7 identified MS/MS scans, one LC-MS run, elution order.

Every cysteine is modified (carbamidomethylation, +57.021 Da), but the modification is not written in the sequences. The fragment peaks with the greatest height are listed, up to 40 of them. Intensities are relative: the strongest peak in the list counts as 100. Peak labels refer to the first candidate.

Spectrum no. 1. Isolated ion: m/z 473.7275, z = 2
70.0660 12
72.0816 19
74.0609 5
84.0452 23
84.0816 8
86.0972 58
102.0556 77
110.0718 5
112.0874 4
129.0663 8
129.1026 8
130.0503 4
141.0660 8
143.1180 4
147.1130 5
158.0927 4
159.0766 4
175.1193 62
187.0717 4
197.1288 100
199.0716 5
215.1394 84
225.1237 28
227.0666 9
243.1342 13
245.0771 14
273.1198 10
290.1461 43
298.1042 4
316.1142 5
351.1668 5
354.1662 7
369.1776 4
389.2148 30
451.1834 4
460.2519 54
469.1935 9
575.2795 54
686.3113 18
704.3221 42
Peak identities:
m/z 72.0816: imm(V)
m/z 84.0452: imm(E-H2O)
m/z 86.0972: imm(L/I)
m/z 102.0556: a1+
m/z 112.0874: imm(R-NH3)
m/z 158.0927: y1-NH3+
m/z 159.0766: DA-CO internal
m/z 175.1193: y1+
m/z 187.0717: DA internal
m/z 215.1394: a2+
m/z 225.1237: b2-H2O+
m/z 227.0666: ED-H2O internal
m/z 243.1342: b2+
m/z 245.0771: ED internal
m/z 273.1198: y2-NH3+
m/z 290.1461: y2+
m/z 298.1042: EDA-H2O internal
m/z 316.1142: EDA internal
m/z 354.1662: b3-H2O+
m/z 389.2148: y3+
m/z 460.2519: y4+
m/z 469.1935: b4-H2O+
m/z 575.2795: y5+
m/z 686.3113: y6-H2O+
m/z 704.3221: y6+
Suggested sequence: ELEDAVDR [0.99]
PTMs: none
Observed mass: 945.440 Da

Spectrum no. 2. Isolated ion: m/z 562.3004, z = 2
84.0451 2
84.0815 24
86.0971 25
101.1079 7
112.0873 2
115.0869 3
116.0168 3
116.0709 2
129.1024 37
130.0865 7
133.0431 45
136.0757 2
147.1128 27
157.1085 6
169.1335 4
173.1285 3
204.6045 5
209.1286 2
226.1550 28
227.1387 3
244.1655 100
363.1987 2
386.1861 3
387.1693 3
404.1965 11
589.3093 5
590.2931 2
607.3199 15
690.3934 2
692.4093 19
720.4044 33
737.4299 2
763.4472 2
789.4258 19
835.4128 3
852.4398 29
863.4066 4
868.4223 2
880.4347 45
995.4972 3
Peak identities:
m/z 84.0815: imm(K-NH3)
m/z 86.0971: imm(L/I)
m/z 101.1079: imm(K)
m/z 112.0873: imm(R-NH3)
m/z 129.1024: y1-H2O+
m/z 130.0865: y1-NH3+
m/z 133.0431: imm(C(cam))
m/z 136.0757: imm(Y)
m/z 147.1128: y1+
m/z 226.1550: y2-H2O+
m/z 227.1387: y2-NH3+
m/z 244.1655: y2+
m/z 386.1861: y3-H2O+
m/z 387.1693: y3-NH3+
m/z 404.1965: y3+
m/z 589.3093: b5-H2O+
m/z 590.2931: b5-NH3+
m/z 607.3199: b5+
m/z 692.4093: a6+
m/z 720.4044: b6+
m/z 852.4398: a7+
m/z 863.4066: b7-NH3+
m/z 868.4223: y7+
m/z 880.4347: b7+
Suggested sequence: RVYTSLCPK [0.99]
PTMs: only the fixed ones
Observed mass: 1122.586 Da

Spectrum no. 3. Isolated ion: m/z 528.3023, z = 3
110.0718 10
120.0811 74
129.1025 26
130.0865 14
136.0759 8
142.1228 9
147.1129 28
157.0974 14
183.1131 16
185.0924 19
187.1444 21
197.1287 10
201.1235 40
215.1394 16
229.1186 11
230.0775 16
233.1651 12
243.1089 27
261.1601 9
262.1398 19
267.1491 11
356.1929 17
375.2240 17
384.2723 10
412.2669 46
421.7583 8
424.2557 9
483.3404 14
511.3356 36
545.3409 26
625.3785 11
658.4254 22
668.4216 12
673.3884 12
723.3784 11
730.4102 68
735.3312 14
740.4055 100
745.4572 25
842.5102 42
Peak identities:
m/z 120.0811: b2-NH3++
m/z 129.1025: y1-H2O+
m/z 130.0865: y1-NH3+
m/z 147.1129: y1+
m/z 157.0974: VG internal
m/z 201.1235: DL-CO internal
m/z 229.1186: DL internal
m/z 230.0775: ND internal
m/z 243.1089: GGQ internal
m/z 262.1398: y2+
m/z 356.1929: LGGQ internal
m/z 375.2240: y3+
m/z 384.2723: a4+
m/z 412.2669: b4+
m/z 483.3404: a5+
m/z 511.3356: b5+
m/z 625.3785: b6+
m/z 673.3884: y6+
m/z 723.3784: b7-NH3+
m/z 730.4102: y7+
m/z 740.4055: b7+
Suggested sequence: RVGVVNDLGGQLLDK [0.99]
PTMs: none
Observed mass: 1581.885 Da

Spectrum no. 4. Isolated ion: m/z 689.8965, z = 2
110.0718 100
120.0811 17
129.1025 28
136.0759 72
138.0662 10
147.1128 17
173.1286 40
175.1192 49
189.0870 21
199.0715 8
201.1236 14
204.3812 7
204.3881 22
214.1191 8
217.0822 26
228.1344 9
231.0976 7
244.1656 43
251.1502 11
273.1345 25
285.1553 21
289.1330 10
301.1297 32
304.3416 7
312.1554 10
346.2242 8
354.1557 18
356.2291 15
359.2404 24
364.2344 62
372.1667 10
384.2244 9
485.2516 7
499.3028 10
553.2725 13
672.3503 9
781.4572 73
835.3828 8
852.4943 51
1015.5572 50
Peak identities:
m/z 110.0718: imm(H)
m/z 136.0759: imm(Y)
m/z 175.1192: y1+
m/z 251.1502: LH internal
m/z 273.1345: HY-CO internal
m/z 301.1297: HY internal
m/z 346.2242: b3-H2O+
m/z 359.2404: y3+
m/z 364.2344: b3+
m/z 372.1667: HYA internal
m/z 485.2516: LHYA internal
m/z 781.4572: y7+
m/z 852.4943: y8+
m/z 1015.5572: y9+
Suggested sequence: ILHYAPPLDLAR [0.90]
PTMs: none
Observed mass: 1377.778 Da

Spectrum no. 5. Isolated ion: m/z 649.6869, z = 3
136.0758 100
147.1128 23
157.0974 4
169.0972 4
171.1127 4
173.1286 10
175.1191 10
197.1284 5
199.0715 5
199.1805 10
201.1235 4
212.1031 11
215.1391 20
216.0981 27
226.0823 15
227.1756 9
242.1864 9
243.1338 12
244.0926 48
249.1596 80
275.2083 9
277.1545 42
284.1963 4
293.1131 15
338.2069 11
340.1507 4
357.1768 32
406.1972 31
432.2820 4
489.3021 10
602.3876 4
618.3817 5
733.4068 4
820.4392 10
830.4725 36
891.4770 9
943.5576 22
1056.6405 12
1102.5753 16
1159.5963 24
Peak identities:
m/z 136.0758: imm(Y)
m/z 147.1128: y1+
m/z 157.0974: GV internal
m/z 171.1127: LG internal
m/z 199.1805: IL-CO internal
m/z 212.1031: PN internal
m/z 215.1391: EI-CO internal
m/z 227.1756: IL internal
m/z 242.1864: IK internal
m/z 243.1338: EI internal
m/z 249.1596: a2+
m/z 275.2083: y2+
m/z 277.1545: b2+
m/z 284.1963: ILG internal
m/z 293.1131: YE internal
m/z 406.1972: b3+
m/z 618.3817: y5+
m/z 733.4068: y6+
m/z 820.4392: y7+
m/z 891.4770: y8+
m/z 1102.5753: y10+
m/z 1159.5963: y11+
Suggested sequence: LYEILGVGPNASDTEIKK [0.99]
PTMs: none
Observed mass: 1946.039 Da

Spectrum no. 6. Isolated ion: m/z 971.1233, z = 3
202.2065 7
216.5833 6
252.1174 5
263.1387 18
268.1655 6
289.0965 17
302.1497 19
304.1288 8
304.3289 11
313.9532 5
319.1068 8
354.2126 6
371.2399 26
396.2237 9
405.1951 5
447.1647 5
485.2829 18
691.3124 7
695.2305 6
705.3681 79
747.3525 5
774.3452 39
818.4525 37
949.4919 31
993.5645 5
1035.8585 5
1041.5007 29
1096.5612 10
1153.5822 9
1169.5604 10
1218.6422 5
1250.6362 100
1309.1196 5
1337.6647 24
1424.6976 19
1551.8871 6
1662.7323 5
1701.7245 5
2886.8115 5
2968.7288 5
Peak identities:
m/z 268.1655: PGI internal
m/z 289.0965: CQ internal
m/z 302.1497: PGF internal
m/z 319.1068: CGT internal
m/z 354.2126: y3-NH3+
m/z 371.2399: y3+
m/z 396.2237: QPGI internal
m/z 447.1647: QCGT internal
m/z 485.2829: y4+
m/z 705.3681: y6+
m/z 774.3452: b6+
m/z 818.4525: y7+
m/z 949.4919: y8+
m/z 1041.5007: b9+
m/z 1096.5612: y9+
m/z 1153.5822: y10+
m/z 1169.5604: b10+
m/z 1250.6362: y11+
m/z 1337.6647: y12+
m/z 1424.6976: y13+
Suggested sequence: KIDECQPGIQCGTSSPGFMIGYNPVR [0.99]
PTMs: only the fixed ones
Observed mass: 2910.348 Da

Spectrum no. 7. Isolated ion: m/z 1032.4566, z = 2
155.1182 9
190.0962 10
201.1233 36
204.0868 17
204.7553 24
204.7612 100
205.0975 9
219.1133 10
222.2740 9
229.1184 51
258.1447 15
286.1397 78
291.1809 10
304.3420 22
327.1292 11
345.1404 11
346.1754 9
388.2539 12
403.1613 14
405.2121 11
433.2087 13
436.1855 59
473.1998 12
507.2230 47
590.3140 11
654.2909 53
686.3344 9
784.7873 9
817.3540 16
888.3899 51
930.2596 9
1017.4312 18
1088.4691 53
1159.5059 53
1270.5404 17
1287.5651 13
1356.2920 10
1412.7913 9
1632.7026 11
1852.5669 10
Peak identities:
m/z 201.1233: a2+
m/z 205.0975: GF internal
m/z 219.1133: FA internal
m/z 229.1184: b2+
m/z 258.1447: a3+
m/z 286.1397: b3+
m/z 327.1292: SEQ-H2O internal
m/z 345.1404: SEQ internal
m/z 405.2121: a4+
m/z 433.2087: b4+
m/z 436.1855: y3+
m/z 473.1998: SEQQ internal
m/z 507.2230: y4+
m/z 654.2909: y5+
m/z 817.3540: y6+
m/z 888.3899: y7+
m/z 1017.4312: y8+
m/z 1088.4691: y9+
m/z 1159.5059: y10+
m/z 1270.5404: y11-NH3+
m/z 1287.5651: y11+
Suggested sequence: DLGFSEQQAAEAYFACEK [0.99]
PTMs: only the fixed ones
Observed mass: 2062.899 Da

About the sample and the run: Proteolytic enzyme: trypsin. The data come from Q Exactive.